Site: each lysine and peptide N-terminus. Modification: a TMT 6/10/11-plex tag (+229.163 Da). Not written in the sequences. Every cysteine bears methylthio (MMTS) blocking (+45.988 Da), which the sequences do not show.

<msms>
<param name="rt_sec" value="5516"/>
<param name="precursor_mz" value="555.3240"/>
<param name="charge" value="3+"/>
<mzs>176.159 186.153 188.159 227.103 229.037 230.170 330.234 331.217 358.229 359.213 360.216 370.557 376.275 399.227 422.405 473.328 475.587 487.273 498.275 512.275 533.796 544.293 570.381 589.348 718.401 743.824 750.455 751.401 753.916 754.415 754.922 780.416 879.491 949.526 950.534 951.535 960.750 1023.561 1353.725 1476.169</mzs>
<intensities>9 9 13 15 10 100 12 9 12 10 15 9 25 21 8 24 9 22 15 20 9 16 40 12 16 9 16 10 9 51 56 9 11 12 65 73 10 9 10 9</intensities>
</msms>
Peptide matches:
#1 QEGPRPEAPPK (99%)
Modified residues: only the fixed ones | Monoisotopic mass: 1662.9459 Da | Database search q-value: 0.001 | Source protein: Xin actin binding repeat containing 1 (XIRP1, G1U037) | Residues: 439-449 | Species: Oryctolagus cuniculus | Observed mass: 1662.950 Da | Residues whose order the peaks leave open: P4-R5, P6-E7
Assigned peaks: {"tag ion": 230.170, "a1": 330.234, "b1": 358.229, "y1": 376.275, "b5++": 399.227, "y2": 473.328, "b2": 487.273, "b7++": 512.275, "b3": 544.293, "y3": 570.381, "y9++": 589.348, "b5-NH3": 780.416}

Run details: The sample material stems from Oryctolagus cuniculus. The sample: strain: New Zealand White; material: left ventricular myocardium; tmt channels: daunorubicin-treated and saline control, 3 animals each. Proteolysis: trypsin. Spectra were recorded on Q Exactive using HCD fragmentation.